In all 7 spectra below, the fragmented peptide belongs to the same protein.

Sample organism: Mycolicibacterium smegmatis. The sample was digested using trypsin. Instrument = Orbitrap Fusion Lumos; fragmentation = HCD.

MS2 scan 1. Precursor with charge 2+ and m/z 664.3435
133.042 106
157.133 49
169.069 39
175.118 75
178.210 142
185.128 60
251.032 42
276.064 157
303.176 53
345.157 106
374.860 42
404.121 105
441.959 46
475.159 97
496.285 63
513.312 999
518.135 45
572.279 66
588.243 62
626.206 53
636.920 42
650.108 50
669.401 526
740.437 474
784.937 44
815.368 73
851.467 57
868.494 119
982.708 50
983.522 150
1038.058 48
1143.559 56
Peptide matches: {"LAC(cam)DQAGVPLQR": "very high"}
Labelled peaks: 513.31 y4 | 669.40 y6 | 740.44 y7 | 276.06 int(C(cam)D) | 983.52 y9 | 868.49 y8 | 133.04 imm. C(cam) | 345.16 b3 | 404.12 int(C(cam)DQ) | 475.16 int(AC(cam)DQ) | 175.12 y1 | 815.37 b8 | 572.28 y10++ | 496.29 y4-NH3 | 588.24 b5 | 185.13 b2 | 851.47 y8-NH3 | 1143.56 y10 | 303.18 y2 | 157.13 a2

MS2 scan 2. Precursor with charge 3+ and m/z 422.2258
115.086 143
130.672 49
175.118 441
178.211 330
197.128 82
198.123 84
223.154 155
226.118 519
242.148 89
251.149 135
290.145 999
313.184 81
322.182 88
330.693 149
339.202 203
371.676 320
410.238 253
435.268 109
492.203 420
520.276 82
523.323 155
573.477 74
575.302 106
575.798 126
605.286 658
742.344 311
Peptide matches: {"PQLAIHLSDDR": "very high"}
Labelled peaks: 290.15 y2 | 605.29 y5 | 226.12 b2 | 175.12 y1 | 492.20 y4 | 371.68 y6++ | 742.34 y6 | 410.24 b4 | 339.20 b3 | 223.15 int(IH-CO) | 523.32 b5 | 330.69 b6++ | 251.15 int(IH) | 575.80 y10-NH3++ | 435.27 int(LAIH) | 575.30 y10-H2O++ | 242.15 int(QL) | 198.12 a2 | 520.28 y9++ | 313.18 int(QLA)

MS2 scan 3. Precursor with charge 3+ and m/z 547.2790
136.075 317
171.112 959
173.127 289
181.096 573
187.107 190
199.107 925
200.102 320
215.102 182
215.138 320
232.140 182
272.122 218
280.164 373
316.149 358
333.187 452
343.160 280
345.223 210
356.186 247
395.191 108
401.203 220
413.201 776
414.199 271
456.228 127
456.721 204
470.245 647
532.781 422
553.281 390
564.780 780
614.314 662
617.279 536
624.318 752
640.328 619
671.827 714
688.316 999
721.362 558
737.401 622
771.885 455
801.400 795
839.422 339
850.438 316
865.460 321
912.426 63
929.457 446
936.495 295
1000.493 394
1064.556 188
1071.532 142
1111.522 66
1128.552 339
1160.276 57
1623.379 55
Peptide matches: {"PTVDVGAAQLAM(ox)HSAR": "very high"}
Labelled peaks: 688.32 y6 | 171.11 a2 | 199.11 b2 | 801.40 y7 | 564.78 y11++ | 413.20 b4 | 624.32 y6-CH4SO | 671.83 y13++ | 614.31 y12++ | 470.25 y4 | 737.40 y7-CH4SO | 640.33 b7 | 181.10 b2-H2O | 721.36 y14++ | 617.28 y5 | 771.89 y15++ | 333.19 y3 | 929.46 y8 | 532.78 y11-CH4SO++ | 1000.49 y9 | 553.28 y5-CH4SO | 280.16 b3-H2O | 316.15 int(TVD) | 839.42 b9 | 1128.55 y11 | 865.46 y8-CH4SO | 200.10 int(AQ) | 936.50 y9-CH4SO | 343.16 int(DVGA) | 401.20 y7++ | 272.12 int(DVG) | 456.72 y8-NH3++ | 187.11 int(VD-CO) | 1064.56 y11-CH4SO | 215.10 int(VD) | 1071.53 y10 | 456.23 y8-H2O++ | 395.19 b4-H2O | 1111.52 y11-NH3 | 912.43 y8-NH3

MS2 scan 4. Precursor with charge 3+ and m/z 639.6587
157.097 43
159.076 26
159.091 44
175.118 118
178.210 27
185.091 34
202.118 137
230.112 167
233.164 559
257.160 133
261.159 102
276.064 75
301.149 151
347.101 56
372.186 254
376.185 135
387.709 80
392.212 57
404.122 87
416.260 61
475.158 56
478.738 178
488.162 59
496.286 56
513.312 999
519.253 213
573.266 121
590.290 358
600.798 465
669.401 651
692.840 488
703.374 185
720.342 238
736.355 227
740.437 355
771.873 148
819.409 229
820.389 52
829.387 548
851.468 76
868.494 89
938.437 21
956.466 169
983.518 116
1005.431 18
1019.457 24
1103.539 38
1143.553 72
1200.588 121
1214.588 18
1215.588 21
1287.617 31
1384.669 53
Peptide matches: {"(cam)-TAAAFALAC(cam)DQAGVPLQR": "high"}
Labelled peaks: 513.31 y4 | 669.40 y6 | 590.29 b6 | 740.44 y7 | 372.19 b4 | 519.25 b5 | 703.37 b7 | 230.11 b2 | 301.15 b3 | 202.12 a2 | 257.16 y4++ | 175.12 y1 | 983.52 y9 | 868.49 y8 | 404.12 int(C(cam)DQ) | 851.47 y8-NH3 | 276.06 int(C(cam)D) | 1143.55 y10 | 416.26 y3 | 475.16 int(AC(cam)DQ) | 496.29 y4-NH3 | 347.10 int(AC(cam)D) | 157.10 int(GV) | 159.08 b1 | 1215.59 y11 13C | 1214.59 y11

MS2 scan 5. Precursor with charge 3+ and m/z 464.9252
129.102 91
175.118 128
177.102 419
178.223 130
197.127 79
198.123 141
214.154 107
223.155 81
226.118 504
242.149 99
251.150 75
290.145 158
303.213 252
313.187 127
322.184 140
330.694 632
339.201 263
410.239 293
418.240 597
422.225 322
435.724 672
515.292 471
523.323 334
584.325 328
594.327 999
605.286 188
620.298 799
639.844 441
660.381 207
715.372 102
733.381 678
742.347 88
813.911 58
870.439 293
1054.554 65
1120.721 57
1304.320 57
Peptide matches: {"PQLAIHLSDDRK": "very high"}
Labelled peaks: 620.30 y5 | 733.38 y6 | 435.72 y7++ | 330.69 b6++ | 418.24 y3 | 226.12 b2 | 639.84 y11-NH3++ | 523.32 b5 | 584.33 y10++ | 870.44 y7 | 410.24 b4 | 339.20 b3 | 303.21 y2 | 660.38 b6 | 198.12 a2 | 322.18 b6-NH3++ | 313.19 int(QLA) | 214.15 int(QL-CO) | 715.37 y6-H2O | 242.15 int(QL) | 129.10 y1-H2O | 223.16 int(IH-CO) | 251.15 int(IH) | 1054.55 y9

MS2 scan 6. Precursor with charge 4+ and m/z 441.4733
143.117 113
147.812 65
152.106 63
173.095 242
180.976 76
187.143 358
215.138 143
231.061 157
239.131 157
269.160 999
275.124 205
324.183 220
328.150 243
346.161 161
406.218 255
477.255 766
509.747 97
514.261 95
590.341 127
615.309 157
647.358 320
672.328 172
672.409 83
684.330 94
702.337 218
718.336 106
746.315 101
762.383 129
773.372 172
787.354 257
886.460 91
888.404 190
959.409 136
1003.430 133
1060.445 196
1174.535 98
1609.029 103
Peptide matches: {"LTLRDESADDGIAHHL": "very high"}
Labelled peaks: 269.16 y2 | 477.26 y4 | 187.14 a2 | 647.36 y6 | 406.22 y3 | 324.18 y6++ | 275.12 int(HH) | 346.16 int(AHH) | 239.13 y4++ | 231.06 int(DD) | 215.14 b2 | 762.38 y7 | 590.34 y5 | 514.26 int(LRDE) | 886.46 b8

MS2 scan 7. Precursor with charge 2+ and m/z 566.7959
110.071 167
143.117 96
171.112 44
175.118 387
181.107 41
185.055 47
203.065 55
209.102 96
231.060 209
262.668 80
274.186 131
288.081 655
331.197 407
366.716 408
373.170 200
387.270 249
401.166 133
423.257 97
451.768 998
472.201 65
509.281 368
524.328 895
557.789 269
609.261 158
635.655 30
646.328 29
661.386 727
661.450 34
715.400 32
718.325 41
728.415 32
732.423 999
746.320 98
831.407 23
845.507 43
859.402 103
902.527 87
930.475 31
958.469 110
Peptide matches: {"DDGIAHHLVR": "very high"}
Labelled peaks: 732.42 y6 | 451.77 y8++ | 524.33 y4 | 661.39 y5 | 288.08 b3 | 366.72 y6++ | 331.20 y5++ | 175.12 y1 | 509.28 y9++ | 557.79 parent-H2O++ | 387.27 y3 | 231.06 b2 | 373.17 a4 | 110.07 imm. H | 609.26 b6 | 401.17 b4 | 274.19 y2 | 958.47 b9 | 859.40 b8 | 746.32 b7 | 423.26 y7++ | 143.12 int(GI-CO) | 209.10 int(AH) | 902.53 y8 | 472.20 b5 | 203.07 a2 | 171.11 int(GI) | 845.51 y7 | 718.33 a7 | 181.11 int(AH-CO) | 715.40 y6-NH3 | 930.48 a9 | 831.41 a8

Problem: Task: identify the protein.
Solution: Probable M18 family aminopeptidase 2 (apeB, I7FLC6).

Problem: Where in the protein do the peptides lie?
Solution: LTLRDESADDGIAHHL (122-137), DDGIAHHLVR (130-139), PQLAIHLSDDR (148-158), PQLAIHLSDDRK (148-159), TAAAFALACDQAGVPLQR (343-360), LACDQAGVPLQR (349-360), PTVDVGAAQLAMHSAR (384-399).

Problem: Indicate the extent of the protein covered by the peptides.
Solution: Out of 421 residues, 64; that is 15%.